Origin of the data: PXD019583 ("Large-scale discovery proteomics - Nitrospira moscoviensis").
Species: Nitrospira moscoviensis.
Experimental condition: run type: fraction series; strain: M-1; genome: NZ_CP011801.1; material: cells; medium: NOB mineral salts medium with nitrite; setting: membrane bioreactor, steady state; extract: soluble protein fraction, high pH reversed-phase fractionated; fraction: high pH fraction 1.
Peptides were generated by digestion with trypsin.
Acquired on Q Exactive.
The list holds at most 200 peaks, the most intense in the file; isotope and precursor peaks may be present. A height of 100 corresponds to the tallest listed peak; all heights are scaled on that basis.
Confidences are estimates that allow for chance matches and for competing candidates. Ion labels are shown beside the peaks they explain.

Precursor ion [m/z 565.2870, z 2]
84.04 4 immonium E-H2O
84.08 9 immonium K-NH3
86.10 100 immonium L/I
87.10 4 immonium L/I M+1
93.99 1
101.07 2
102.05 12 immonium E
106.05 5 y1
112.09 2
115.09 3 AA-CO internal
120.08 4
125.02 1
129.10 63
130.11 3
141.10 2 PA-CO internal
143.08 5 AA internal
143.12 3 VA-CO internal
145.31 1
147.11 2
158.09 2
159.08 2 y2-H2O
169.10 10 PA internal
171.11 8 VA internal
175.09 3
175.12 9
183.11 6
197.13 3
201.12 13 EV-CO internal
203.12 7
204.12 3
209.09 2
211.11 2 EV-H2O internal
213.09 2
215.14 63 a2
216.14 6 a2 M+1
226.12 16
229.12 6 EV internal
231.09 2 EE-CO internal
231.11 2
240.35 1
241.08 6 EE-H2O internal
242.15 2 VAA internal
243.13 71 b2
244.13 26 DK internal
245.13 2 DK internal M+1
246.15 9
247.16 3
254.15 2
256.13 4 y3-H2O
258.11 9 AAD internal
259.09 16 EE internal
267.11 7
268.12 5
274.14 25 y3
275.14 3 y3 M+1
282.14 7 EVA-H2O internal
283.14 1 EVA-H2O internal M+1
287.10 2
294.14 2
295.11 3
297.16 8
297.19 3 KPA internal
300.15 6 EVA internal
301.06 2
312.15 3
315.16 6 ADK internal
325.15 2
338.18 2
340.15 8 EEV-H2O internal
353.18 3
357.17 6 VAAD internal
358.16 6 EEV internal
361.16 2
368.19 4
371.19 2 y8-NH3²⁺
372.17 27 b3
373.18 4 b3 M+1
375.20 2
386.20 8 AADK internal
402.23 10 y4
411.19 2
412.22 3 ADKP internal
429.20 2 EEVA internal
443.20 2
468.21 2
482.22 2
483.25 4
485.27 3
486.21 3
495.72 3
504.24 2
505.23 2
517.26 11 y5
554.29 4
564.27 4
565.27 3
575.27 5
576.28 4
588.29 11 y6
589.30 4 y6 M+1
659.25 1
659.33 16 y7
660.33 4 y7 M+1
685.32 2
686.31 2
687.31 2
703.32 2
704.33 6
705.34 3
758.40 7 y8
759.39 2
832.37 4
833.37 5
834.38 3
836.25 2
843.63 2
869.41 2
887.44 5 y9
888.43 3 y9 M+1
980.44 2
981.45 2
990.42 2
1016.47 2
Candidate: IEEVAADKPAS
Certainty: confident, 99%
Also possible: none in contention
Formula: C48H80N12O19; Theoretical neutral mass: 1128.5663 Da; Error: -6.0 ppm; Matched intensity: 67%; Backbone bonds with an ion: 8 of 10; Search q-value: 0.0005; Measured neutral mass: 1128.559 Da; Stretches of unproven order: I1-E2, P9-A10